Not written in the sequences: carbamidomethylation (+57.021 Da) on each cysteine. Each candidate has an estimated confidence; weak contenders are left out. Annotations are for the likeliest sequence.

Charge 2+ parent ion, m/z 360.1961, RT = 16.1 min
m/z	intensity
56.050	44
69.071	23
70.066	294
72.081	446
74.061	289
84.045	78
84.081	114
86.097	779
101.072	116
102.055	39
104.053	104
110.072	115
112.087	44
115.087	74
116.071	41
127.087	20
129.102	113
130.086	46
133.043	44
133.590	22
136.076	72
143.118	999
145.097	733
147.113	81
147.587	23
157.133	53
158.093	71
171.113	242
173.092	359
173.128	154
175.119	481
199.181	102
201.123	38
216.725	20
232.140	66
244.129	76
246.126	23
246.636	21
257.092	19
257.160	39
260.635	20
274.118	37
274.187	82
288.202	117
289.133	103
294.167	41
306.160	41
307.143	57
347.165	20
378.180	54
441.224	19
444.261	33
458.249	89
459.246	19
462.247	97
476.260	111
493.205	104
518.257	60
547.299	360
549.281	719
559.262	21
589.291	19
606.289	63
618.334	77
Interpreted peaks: {"175.119": "y1 +R", "232.140": "y2 +G", "547.299": "y5 +MAI", "618.334": "y6 +A", "173.092": "b2 +TA", "158.093": "y1-NH3", "74.061": "a1", "145.097": "a2", "86.097": "imm L/I", "104.053": "imm M", "112.087": "imm R-NH3"}
Interpretation: TAMAIGR (60%); else AVSGVMR (10%)
Measured neutral mass: 718.378 Da

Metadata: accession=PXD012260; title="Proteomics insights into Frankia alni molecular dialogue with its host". Organism of origin: Frankia alni ACN14a. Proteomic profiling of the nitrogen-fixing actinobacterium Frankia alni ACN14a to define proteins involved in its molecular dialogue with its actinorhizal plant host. Sample details: strain: ACN14a. The protease here was trypsin. MS/MS acquired on Q Exactive.